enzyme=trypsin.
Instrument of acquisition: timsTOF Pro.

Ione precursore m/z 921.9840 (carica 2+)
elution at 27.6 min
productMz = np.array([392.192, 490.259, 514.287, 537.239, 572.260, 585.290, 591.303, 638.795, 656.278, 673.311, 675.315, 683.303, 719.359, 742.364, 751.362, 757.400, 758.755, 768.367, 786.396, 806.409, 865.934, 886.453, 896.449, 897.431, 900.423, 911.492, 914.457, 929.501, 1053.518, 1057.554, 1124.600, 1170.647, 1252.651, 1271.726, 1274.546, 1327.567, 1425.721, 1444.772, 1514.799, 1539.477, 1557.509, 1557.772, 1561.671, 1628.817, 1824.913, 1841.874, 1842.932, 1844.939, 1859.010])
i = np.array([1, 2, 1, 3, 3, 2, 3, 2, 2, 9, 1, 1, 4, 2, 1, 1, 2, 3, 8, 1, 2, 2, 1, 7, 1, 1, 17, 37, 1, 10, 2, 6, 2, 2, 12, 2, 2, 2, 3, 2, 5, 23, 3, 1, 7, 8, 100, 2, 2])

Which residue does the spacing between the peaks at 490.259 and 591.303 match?
The gap amounts to 101.044; the matching residue is threonine (T) at residue mass 101.048.

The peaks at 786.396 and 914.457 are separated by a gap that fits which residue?
The step is 128.061; glutamine (Q) has residue mass 128.059 and matches it.

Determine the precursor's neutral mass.
Computed: 1841.953 Da. Method: (m/z − 1.00728) × 2.

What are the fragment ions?
mz,ion
490.259,y4
591.303,y5
719.359,y6
929.501,y8
1057.554,y9
1170.647,y10
757.400,y14^2
1628.817,y15
572.260,b6
673.311,b7
786.396,b8
914.457,b9
1124.600,b11
1252.651,b12
911.492,y8-H2O
1425.721,y13-NH3
806.409,y15-NH3^2
656.278,b7-NH3
896.449,b9-H2O
897.431,b9-NH3
886.453,a9

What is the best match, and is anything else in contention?
ITDAGNTLQPLQTVSER (near certain, 99%)

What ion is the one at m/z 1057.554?
m/z 1057.554, ion y9, the last 9 residues (QPLQTVSER), charge 1+.